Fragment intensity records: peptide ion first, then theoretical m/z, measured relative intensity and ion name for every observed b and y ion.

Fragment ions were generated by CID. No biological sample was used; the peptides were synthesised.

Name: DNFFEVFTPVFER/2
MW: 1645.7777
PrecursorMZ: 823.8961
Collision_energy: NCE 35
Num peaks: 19
304.162 2 y2
377.146 11 b3
451.230 9 y3
524.214 7 b4
635.827 9 y10^2
647.351 84 y5
653.257 18 b5
709.361 6 y11^2
748.399 79 y6
752.325 36 b6
895.467 100 y7
899.393 23 b7
994.536 42 y8
1000.441 34 b8
1123.578 27 y9
1196.562 4 b10
1270.647 14 y10
1343.631 2 b11
1472.673 1 b12

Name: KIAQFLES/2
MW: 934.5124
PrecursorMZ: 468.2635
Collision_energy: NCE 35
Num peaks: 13
235.092 21 y2
242.186 7 b2
313.223 11 b3
348.177 13 y3
351.221 23 b6^2
415.742 100 b7^2
441.282 46 b4
495.245 33 y4
588.350 20 b5
623.304 20 y5
694.341 10 y6
701.434 62 b6
830.477 97 b7

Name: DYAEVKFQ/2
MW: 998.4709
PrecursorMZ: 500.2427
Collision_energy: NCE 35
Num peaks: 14
147.076 5 y1
279.098 55 b2
294.145 9 y2
350.135 27 b3
422.240 25 y3
427.208 7 b7^2
442.729 39 y7^2
479.177 41 b4
521.308 41 y4
578.246 36 b5
650.351 45 y5
706.341 11 b6
721.388 100 y6
853.409 27 b7

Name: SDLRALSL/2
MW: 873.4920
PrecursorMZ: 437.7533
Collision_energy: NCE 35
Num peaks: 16
132.102 13 y1
203.066 10 b2
219.134 68 y2
316.150 5 b3
328.690 2 b6^2
332.218 4 y3
336.724 4 y6^2
372.206 33 b7^2
394.237 2 y7^2
403.255 5 y4
472.251 9 b4
543.289 6 b5
559.356 14 y5
656.373 100 b6
672.440 23 y6
743.405 59 b7

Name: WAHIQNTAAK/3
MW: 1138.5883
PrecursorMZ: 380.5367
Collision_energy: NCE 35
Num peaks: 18
147.113 6 y1
218.150 5 y2
254.637 2 b4^2
289.187 16 y3
316.672 3 y6^2
318.666 6 b5^2
373.214 13 y7^2
390.235 8 y4
395.183 10 b3
426.212 3 b7^2
441.743 10 y8^2
477.262 100 y9^2
497.249 3 b9^2
504.278 42 y5
508.267 5 b4
632.336 8 y6
636.325 2 b5
745.420 6 y7

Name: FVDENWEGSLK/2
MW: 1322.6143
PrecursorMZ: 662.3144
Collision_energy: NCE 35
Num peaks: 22
247.144 16 b2
260.197 3 y2
347.229 4 y3
362.171 10 b3
404.250 17 y4
417.211 3 y7^2
481.733 2 y8^2
491.214 5 b4
533.293 21 y5
539.246 6 y9^2
588.780 10 y10^2
605.257 14 b5
719.372 18 y6
791.336 3 b6
833.415 19 y7
920.378 4 b7
962.458 13 y8
977.400 2 b8
1064.432 3 b9
1077.485 100 y9
1176.553 4 y10
1177.516 5 b10

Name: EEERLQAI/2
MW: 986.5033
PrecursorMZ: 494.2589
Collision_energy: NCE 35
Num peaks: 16
203.139 100 y2
259.092 20 b2
329.164 10 b5^2
331.198 25 y3
365.216 10 y6^2
388.135 10 b3
393.193 35 b6^2
428.712 50 b7^2
429.738 20 y7^2
444.282 20 y4
544.236 5 b4
600.383 15 y5
657.320 10 b5
729.425 25 y6
785.379 65 b6
856.416 15 b7

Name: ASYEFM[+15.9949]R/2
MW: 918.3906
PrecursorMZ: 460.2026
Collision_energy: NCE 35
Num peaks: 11
159.076 8 b2
175.119 5 y1
322.140 9 b3
381.168 100 y5^2
424.684 17 y6^2
451.182 60 b4
469.223 34 y3
598.251 36 b5
745.286 3 b6
761.329 40 y5
848.361 2 y6

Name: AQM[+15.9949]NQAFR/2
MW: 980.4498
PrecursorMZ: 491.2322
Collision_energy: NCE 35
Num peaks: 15
175.119 12 y1
200.103 24 b2
318.167 2 y5^2
322.187 31 y2
347.138 10 b3
391.684 21 y6^2
393.224 29 y3
455.714 28 y7^2
461.181 18 b4
521.283 12 y4
589.240 18 b5
635.326 35 y5
660.277 18 b6
782.361 100 y6
807.345 13 b7